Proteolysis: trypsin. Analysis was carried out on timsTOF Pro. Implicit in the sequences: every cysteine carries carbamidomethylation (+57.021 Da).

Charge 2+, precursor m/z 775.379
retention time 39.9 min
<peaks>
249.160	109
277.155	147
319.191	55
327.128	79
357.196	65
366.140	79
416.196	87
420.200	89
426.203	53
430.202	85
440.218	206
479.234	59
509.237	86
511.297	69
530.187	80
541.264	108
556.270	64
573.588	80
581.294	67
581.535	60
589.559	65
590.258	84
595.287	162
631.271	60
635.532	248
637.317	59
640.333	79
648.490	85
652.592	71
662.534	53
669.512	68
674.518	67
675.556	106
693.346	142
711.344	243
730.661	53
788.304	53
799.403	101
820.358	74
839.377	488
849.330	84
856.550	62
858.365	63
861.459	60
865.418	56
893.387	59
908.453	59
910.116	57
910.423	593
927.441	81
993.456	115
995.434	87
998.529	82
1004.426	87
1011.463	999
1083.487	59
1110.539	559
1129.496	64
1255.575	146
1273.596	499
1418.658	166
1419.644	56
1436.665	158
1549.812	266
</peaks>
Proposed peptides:
  IYYVTAENYNTAK (prob. 99%)
Modified residues: none
Formula: C71H104N16O23
Monoisotopic mass: 1548.7460 Da
Matched intensity: 53%
Cleavages seen: 6 of 12
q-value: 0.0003
Explained peaks: [(1011.46, "y9"), (910.42, "y8"), (1110.54, "y10"), (1273.60, "y11"), (839.38, "y7"), (440.22, "b3"), (1418.66, "y12-18"), (1436.67, "y12"), (277.16, "b2"), (1255.58, "y11-18"), (993.46, "y9-18"), (249.16, "a2"), (420.20, "y7^2"), (640.33, "b5"), (637.32, "y11^2"), (893.39, "y8-17"), (1419.64, "y12-17"), (426.20, "int YYV")]